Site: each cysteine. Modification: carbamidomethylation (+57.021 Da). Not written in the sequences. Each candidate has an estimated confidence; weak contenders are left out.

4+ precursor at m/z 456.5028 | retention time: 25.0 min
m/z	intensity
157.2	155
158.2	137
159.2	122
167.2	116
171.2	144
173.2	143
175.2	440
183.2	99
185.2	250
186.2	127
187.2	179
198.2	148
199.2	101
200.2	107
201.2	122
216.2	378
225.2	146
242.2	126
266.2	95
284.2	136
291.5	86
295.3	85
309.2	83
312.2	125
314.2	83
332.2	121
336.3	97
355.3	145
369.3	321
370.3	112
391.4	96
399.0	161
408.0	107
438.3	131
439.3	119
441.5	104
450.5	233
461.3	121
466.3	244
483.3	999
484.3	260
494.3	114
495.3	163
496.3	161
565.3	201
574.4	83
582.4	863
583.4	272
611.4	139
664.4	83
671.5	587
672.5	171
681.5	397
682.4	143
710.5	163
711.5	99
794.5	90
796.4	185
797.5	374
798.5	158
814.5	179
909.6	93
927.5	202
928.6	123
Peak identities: 175.2 (y1 +R), 312.2 (y2 +H), 369.3 (y3 +G), 483.3 (y4 +N), 582.4 (y5 +V), 681.5 (y6 +V), 794.5 (y7 +L), 216.2 (b2 +SK), 466.3 (y4-NH3), 565.3 (y5-NH3), 664.4 (y6-NH3), 295.3 (b3-H2O or y2-NH3), 370.3 (y3 13C), 484.3 (y4 13C), 583.4 (y5 13C), 682.4 (y6 13C)
First choice: SKPSVAKDDTLVVNGHR [very high]
PTMs: none | Molecular formula: C77H131N25O26 | Precursor error: +6.8 ppm | Share of listed intensity explained: 41% | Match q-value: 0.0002

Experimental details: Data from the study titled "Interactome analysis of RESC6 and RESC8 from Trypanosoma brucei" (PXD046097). Organism(s): Trypanosoma brucei. The study asks how the organizer protein RESC14 shapes protein interactions within the RNA editing substrate binding complex in Trypanosoma brucei mitochondria. RESC6 and RESC8 were TurboID-tagged in a RESC14 RNAi background, biotinylated mitochondrial proteins were pulled down with streptavidin, and the parental 29-13 cells served as the negative control. Protease used: trypsin. How were the spectra acquired? On Orbitrap Fusion Lumos, using HCD. Fragment m/z values are accurate only to about 0.5.